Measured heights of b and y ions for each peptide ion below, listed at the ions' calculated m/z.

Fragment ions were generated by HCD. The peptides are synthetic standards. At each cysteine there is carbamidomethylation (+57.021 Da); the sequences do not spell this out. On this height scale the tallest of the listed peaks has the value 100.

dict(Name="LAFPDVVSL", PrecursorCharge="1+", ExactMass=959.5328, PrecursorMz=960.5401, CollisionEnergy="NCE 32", peaks={629.350: (100, "y6+"), 643.345: (58, "b6+"), 776.419: (32, "y7+"), 332.197: (29, "b3+"), 185.128: (26, "b2+"), 742.413: (20, "b7+"), 544.277: (19, "b5+"), 219.134: (10, "y2+"), 318.202: (5, "y3+"), 417.271: (5, "y4+"), 429.250: (4, "b4+"), 829.445: (4, "b8+"), 532.298: (2, "y5+")})

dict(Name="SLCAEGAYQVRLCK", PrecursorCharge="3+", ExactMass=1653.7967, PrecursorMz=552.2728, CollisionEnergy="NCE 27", peaks={727.848: (100, "y12++"), 647.832: (52, "y11++"), 612.314: (31, "y10++"), 547.792: (26, "y9++"), 201.123: (14, "b2+"), 966.519: (6, "y7+"), 361.154: (5, "b3+"), 675.397: (5, "y5+"), 576.329: (5, "y4+"), 1094.578: (5, "y9+"), 803.456: (4, "y6+"), 483.763: (3, "y7++"), 1223.620: (3, "y10+"), 147.113: (3, "y1+"), 519.282: (3, "y8++"), 307.143: (2, "y2+"), 420.228: (1, "y3+"), 1037.556: (1, "y8+"), 432.191: (1, "b4+"), 402.231: (1, "y6++"), 784.390: (1, "y13++"), 561.234: (1, "b5+")})

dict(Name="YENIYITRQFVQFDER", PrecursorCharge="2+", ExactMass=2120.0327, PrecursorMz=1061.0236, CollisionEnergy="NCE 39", peaks={304.162: (100, "y2+"), 175.119: (41, "y1+"), 407.156: (38, "b3+"), 293.113: (36, "b2+"), 1817.886: (17, "b14+"), 520.240: (8, "b4+"), 1068.511: (8, "y8+"), 694.315: (5, "y5+"), 940.452: (5, "y7+"), 793.384: (5, "y6+"), 914.971: (5, "y14++"), 419.188: (4, "y3+"), 1053.536: (4, "b8+"), 683.304: (3, "b5+"), 566.257: (3, "y4+"), 1328.663: (3, "b10+"), 1427.732: (2, "b11+"), 1555.790: (2, "b12+"), 796.388: (2, "b6+")})

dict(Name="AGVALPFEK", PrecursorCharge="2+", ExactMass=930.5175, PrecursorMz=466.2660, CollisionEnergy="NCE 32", peaks={520.277: (100, "y4+"), 704.398: (49, "y6+"), 228.134: (30, "b3+"), 633.361: (25, "y5+"), 276.155: (14, "y2+"), 299.171: (11, "b4+"), 423.224: (9, "y3+"), 860.488: (7, "y8+"), 129.066: (6, "b2+"), 147.113: (5, "y1+"), 803.466: (4, "y7+"), 317.184: (2, "y5++"), 260.642: (1, "y4++"), 412.255: (1, "b5+"), 402.237: (1, "y7++"), 785.419: (1, "b8+"), 656.377: (1, "b7+")})